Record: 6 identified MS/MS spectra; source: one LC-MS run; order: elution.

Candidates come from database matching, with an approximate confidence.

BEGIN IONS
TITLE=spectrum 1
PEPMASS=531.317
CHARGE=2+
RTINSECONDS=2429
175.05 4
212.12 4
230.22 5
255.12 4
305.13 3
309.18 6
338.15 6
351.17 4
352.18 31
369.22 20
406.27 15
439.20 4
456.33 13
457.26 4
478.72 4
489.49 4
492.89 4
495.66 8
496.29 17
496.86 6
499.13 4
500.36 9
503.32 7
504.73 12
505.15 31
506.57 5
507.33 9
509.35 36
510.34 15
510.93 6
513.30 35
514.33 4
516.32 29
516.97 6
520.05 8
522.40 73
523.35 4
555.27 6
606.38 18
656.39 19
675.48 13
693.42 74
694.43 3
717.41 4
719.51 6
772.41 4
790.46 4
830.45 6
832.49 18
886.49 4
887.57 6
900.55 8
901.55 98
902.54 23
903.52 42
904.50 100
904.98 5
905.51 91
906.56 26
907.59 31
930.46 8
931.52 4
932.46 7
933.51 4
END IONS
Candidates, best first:
1. [TMTpro]-TTVSPPR	99%
Fragment ions:
175.05: y1
255.12: y2-17
351.17: y3-18
352.18: y3-17
369.22: y3
406.27: b1
439.20: y4-17
456.33: y4
457.26: y4 M+1
507.33: b2
522.40: prec-18^2
555.27: y5
606.38: b3
656.39: y6
675.48: b4-18
693.42: b4
694.43: b4 M+1
772.41: b5-18
790.46: b5
887.57: b6

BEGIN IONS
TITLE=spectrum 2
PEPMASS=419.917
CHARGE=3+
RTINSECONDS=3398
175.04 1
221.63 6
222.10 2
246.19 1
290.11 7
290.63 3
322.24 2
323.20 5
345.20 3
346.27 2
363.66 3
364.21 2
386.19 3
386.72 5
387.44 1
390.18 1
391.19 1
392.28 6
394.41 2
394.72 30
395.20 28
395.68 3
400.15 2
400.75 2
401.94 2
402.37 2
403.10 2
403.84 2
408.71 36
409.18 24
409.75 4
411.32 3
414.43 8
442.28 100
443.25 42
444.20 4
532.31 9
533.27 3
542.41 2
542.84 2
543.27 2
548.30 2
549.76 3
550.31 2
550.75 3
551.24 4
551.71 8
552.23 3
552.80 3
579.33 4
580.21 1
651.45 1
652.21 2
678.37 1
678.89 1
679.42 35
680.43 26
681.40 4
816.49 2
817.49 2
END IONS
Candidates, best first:
1. [TMTpro]-INFHPVAR	99%
Fragment ions:
221.63: y4^2
290.11: y5^2
345.20: y3
363.66: y6^2
408.71: b4^2
442.28: y4
443.25: y4 M+1
532.31: b2
533.27: b2 M+1
542.41: b7^2
579.33: y5
580.21: y5 M+1
679.42: b3
816.49: b4

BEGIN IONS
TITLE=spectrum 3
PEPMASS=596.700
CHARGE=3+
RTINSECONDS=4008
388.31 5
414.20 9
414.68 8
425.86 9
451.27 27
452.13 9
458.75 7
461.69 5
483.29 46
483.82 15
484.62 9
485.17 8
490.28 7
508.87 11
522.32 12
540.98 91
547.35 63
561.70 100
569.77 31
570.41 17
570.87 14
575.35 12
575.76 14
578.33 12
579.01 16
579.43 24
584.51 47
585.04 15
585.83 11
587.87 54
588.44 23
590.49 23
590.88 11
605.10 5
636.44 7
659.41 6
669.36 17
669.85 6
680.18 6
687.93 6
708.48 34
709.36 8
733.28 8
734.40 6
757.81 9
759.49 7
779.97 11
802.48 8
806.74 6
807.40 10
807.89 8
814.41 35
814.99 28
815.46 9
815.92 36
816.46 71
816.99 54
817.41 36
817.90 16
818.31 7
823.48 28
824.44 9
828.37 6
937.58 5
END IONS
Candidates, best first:
1. [TMTpro]-K[TMTpro]LDDWAK[TMTpro]	98%
Fragment ions:
425.86: b2^2
451.27: y1
452.13: y1 M+1
483.29: b3^2
522.32: y2
540.98: b4^2
590.88: prec-18^3
669.36: b6^2
708.48: y3
709.36: y3 M+1
823.48: y4
824.44: y4 M+1
937.58: a3

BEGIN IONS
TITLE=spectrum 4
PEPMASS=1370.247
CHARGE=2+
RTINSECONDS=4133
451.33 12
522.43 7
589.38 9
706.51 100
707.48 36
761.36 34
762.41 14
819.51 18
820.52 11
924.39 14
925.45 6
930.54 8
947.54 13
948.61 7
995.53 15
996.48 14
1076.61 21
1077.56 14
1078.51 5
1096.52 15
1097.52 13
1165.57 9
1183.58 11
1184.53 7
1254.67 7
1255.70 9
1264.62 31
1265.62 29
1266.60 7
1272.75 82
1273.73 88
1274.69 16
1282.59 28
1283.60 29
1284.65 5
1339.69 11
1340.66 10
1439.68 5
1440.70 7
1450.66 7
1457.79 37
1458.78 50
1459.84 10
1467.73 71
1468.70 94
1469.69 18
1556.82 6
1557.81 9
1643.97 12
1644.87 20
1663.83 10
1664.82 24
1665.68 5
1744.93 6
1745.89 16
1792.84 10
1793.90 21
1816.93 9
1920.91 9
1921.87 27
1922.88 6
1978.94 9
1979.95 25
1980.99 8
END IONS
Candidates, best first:
1. [TMTpro]-QGVGDYATSVGQPVEQLPSAK[TMTpro]	99%
Fragment ions:
451.33: y1
522.43: y2
589.38: b3
706.51: y4
707.48: y4 M+1
761.36: b5
762.41: b5 M+1
819.51: y5
820.52: y5 M+1
924.39: b6
925.45: b6 M+1
930.54: y6-17
947.54: y6
948.61: y6 M+1
995.53: b7
1076.61: y7
1077.56: y7 M+1
1096.52: b8
1165.57: b9-18
1183.58: b9
1184.53: b9 M+1
1255.70: y9-17
1264.62: b10-18
1272.75: y9
1282.59: b10
1283.60: b10 M+1
1339.69: b11
1340.66: b11 M+1
1440.70: y11-17
1450.66: b12-17
1457.79: y11
1467.73: b12
1556.82: y12
1643.97: y13
1663.83: b14
1744.93: y14
1792.84: b15
1920.91: b16
1978.94: y16

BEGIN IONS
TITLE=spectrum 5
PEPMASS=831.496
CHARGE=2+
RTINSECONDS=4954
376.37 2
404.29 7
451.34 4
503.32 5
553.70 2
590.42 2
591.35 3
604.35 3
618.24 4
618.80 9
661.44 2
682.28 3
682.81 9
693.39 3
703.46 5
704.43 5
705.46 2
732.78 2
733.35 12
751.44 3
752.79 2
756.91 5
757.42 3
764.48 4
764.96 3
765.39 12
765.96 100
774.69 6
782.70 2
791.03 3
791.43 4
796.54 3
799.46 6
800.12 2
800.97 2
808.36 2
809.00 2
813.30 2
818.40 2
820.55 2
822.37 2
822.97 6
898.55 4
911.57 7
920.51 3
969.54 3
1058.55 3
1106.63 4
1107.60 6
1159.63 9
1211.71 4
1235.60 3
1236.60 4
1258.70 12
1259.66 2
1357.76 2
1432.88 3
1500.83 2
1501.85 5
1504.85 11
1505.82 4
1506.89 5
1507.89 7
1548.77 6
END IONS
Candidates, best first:
1. [TMTpro]-VVTFFANQK[TMTpro]	99%
Fragment ions:
376.37: a1
404.29: b1
451.34: y1
503.32: b2
604.35: b3
693.39: y3
733.35: b4-18
751.44: b4
764.48: y4
898.55: b5
911.57: y5
969.54: b6
1058.55: y6
1159.63: y7
1211.71: b8
1258.70: y8
1259.66: y8 M+1

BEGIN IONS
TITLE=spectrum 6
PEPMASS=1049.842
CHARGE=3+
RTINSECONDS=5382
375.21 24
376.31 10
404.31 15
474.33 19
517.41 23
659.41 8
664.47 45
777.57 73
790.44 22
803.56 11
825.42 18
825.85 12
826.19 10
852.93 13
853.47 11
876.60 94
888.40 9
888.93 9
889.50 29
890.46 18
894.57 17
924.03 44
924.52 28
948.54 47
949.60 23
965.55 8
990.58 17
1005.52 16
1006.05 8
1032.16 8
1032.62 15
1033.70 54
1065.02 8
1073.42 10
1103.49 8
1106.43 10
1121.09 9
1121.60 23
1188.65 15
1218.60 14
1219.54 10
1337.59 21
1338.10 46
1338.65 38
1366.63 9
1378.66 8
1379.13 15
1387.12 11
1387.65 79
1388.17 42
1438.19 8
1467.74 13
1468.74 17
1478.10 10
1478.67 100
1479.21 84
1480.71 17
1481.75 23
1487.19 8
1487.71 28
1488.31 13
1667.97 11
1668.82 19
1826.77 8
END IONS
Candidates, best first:
1. [TMTpro]-QDEIGTPYC[Carbamidomethyl]VTVDFDTLDDNAVTVR	90%
Fragment ions:
375.21: y3
474.33: y4
659.41: y6
790.44: b4 or y14^2
825.42: b12-18^2
889.50: y8
948.54: b6
949.60: b6 M+1
965.55: b14^2
1073.42: b16^2
1103.49: y10
1121.09: b17-18^2
1218.60: y11
1219.54: y11 M+1
1338.10: b21^2
1387.12: b22^2
1467.74: b10
1478.67: b24-18^2 or b24-17^2
1480.71: y13
1487.19: b24^2
1667.97: b12

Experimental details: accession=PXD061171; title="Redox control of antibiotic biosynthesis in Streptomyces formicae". Sample: Streptomyces formicae. Recorded for this sample: material: whole-cell biomass; medium: SFM agar; time: 5 days growth. The digestion used trypsin. Fragment spectra were generated by CID and measured on Orbitrap Eclipse. Fragment tolerance: 0.5 m/z.